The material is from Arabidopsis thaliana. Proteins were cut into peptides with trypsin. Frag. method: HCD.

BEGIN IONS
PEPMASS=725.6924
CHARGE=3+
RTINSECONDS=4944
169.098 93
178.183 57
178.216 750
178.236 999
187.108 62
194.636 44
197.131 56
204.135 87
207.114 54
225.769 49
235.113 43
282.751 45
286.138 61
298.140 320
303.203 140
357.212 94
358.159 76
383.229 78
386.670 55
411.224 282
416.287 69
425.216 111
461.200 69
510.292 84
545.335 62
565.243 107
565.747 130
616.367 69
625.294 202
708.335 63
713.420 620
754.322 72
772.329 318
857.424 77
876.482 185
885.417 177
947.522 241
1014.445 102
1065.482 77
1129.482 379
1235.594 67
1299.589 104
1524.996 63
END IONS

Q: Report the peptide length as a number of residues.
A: Number of residues: 20.

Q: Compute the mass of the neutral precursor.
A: It is 2174.055 Da, since (m/z − 1.00728) × 3 gives that value.

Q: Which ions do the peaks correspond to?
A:
204.135  y2+
303.203  y3+
416.287  y4+
545.335  y5+
616.367  y6+
713.420  y7+
357.212  y7++
876.482  y8+
947.522  y9+
425.216  b4+
625.294  b6+
772.329  b7+
386.670  b7++
885.417  b8+
1129.482  b10+
565.243  b10++
1299.589  b12+
187.108  y2-NH3+
708.335  b7-CH4SO+
754.322  b7-H2O+
1065.482  b10-CH4SO+
1235.594  b12-CH4SO+
857.424  a8+
169.098  internal PA
286.138  internal DVA
298.140  internal PAE
358.159  internal LED
411.224  internal PAEI
461.200  internal YPAE
510.292  internal PAEIV
565.747  b10++ isotope

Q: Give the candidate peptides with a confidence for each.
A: TSVHEAM[+15.9949]LEDVAYPAEIVGK, probability 99%

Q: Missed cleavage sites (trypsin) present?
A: No missed cleavages.

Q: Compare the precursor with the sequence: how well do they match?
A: A theoretical m/z of 725.6928 puts the error at -0.5 ppm.

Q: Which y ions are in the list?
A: y2, y3, y4, y5, y6, y7, y8 and y9.